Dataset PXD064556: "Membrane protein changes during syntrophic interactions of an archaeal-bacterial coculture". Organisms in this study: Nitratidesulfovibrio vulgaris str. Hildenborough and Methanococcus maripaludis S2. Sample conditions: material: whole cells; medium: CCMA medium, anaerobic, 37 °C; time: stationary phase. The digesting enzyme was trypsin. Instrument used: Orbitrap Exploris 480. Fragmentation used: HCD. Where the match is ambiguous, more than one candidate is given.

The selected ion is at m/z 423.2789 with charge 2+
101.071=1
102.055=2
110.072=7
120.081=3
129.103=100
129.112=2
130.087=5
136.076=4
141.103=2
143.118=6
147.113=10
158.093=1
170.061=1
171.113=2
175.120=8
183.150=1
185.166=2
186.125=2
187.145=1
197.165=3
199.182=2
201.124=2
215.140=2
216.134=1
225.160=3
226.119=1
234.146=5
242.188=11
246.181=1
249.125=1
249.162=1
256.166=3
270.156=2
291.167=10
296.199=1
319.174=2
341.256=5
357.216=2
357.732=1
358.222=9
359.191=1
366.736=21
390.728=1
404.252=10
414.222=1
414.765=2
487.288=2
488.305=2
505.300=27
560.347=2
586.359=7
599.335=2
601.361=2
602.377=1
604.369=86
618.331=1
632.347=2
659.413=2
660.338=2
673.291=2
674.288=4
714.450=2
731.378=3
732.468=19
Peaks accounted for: y1-18 at 129.10, y1-17 at 130.09, internal-LG-28 at 143.12, y1 at 147.11, internal-LG at 171.11, internal-TL-28 at 187.15, internal-VT at 201.12, internal-TL at 215.14, y2-18 at 216.13, b2-17 at 225.16, y2 at 234.15, b2 at 242.19, y3 at 291.17, b3 at 341.26, y7-18(2+) at 357.73, y7-17(2+) at 358.22, internal-TLGS at 359.19, y7(2+) at 366.74, y4 at 404.25, p-17(2+) at 414.77, y5-18 at 487.29, y5 at 505.30, y6-18 at 586.36, y6 at 604.37, y7-18 at 714.45, y7 at 732.47
What it could be:
1) LKVTLGSK	firm, 99%
PTMs: none | Monoisotopic mass: 844.5382 Da | Backbone bonds with an ion: 7 of 7 | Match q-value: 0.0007 | Protein's organism: Methanococcus maripaludis | Residues whose order the peaks leave open: none